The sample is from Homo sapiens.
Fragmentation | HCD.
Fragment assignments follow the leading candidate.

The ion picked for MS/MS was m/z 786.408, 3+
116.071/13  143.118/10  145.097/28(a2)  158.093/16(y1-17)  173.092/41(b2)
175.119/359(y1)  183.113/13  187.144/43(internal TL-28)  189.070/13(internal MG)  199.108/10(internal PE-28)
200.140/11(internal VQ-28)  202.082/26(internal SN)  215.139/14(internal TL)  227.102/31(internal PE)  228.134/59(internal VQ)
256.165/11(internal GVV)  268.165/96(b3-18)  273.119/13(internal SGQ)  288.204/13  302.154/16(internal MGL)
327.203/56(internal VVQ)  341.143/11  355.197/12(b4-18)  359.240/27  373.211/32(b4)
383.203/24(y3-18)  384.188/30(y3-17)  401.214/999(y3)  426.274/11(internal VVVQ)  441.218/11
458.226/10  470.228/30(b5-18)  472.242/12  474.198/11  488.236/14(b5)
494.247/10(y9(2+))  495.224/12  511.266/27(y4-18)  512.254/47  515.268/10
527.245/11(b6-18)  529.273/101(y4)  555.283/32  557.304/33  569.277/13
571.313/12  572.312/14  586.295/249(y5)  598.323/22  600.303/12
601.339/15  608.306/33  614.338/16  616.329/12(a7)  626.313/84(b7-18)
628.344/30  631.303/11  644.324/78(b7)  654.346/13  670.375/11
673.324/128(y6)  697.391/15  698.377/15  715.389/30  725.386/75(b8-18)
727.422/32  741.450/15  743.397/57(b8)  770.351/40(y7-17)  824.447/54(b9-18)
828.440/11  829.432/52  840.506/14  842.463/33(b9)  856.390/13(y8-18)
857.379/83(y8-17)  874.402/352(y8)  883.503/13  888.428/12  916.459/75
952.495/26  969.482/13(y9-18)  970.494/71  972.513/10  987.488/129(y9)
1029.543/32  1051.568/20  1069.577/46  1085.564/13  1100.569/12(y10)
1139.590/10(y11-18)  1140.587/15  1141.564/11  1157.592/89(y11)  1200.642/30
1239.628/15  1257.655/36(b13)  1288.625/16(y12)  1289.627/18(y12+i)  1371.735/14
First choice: ATLSDGVVVQVMGLLSNSGQPER - 0.99
Modified residues: none
Elemental formula: C99H169N29O35S
Calculated monoisotopic mass: 2356.2057 Da
Protein match: Ras GTPase-activating protein-binding protein 2 (G3BP2, Q9UN86)
Position in protein: 84-106
Neutral mass: 2356.202 Da